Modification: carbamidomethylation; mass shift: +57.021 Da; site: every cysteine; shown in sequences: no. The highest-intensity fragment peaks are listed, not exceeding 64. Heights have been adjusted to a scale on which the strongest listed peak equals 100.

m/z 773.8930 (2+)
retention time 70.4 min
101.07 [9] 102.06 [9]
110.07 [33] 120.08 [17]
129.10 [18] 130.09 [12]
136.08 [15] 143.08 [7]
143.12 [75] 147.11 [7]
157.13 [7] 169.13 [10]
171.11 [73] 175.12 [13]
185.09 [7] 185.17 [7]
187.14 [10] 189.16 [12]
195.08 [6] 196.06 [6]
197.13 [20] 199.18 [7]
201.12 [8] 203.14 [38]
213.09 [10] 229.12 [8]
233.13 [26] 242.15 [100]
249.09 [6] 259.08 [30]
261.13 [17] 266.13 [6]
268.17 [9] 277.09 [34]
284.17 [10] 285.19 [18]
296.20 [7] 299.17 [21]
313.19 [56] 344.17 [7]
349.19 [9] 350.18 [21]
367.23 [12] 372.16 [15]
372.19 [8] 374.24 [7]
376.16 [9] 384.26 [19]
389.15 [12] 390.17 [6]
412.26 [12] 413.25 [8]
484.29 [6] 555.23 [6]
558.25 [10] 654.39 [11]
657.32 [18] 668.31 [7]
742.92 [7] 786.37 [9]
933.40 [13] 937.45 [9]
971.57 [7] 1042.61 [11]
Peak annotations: 102.06 [Imm-E], 143.12 [a2], 171.11 [b2], 203.14 [y2], 242.15 [b3], 285.19 [a4], 313.19 [b4], 350.18 [y3], 372.16 [EM(ox)L-H2O internal], 376.16 [VEM(ox) internal], 384.26 [a5], 390.17 [EM(ox)L internal], 412.26 [b5], 413.25 [AVK(gg) internal], 484.29 [AAVK(gg) internal], 558.25 [K(gg)EDA internal], 654.39 [b6]
Call: GIAAVK(gg)EDAVEM(ox)LA, firm
Mods: a diglycine remnant of ubiquitin on K6 and oxidation on M12
Calculated monoisotopic mass: 1545.7709 Da
Error: +0.4 ppm
Backbone bonds with an ion: 7 of 13
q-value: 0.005
Order not fixed by the main ion series: G1-I2, E7-E11, L13-A14

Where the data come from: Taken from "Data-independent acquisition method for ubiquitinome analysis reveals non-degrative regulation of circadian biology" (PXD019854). Sample origin: Homo sapiens. Recorded for this sample: strain: U2OS; material: cells; treatment: MG132 (proteasome inhibitor); dose: 10 µM; time: 4 h; medium: DMEM with 10% fetal bovine serum; extract: diGly (K-ε-GG) antibody enrichment; fraction: pool P1. Cleavage enzyme: trypsin. Acquisition: HCD on Q Exactive.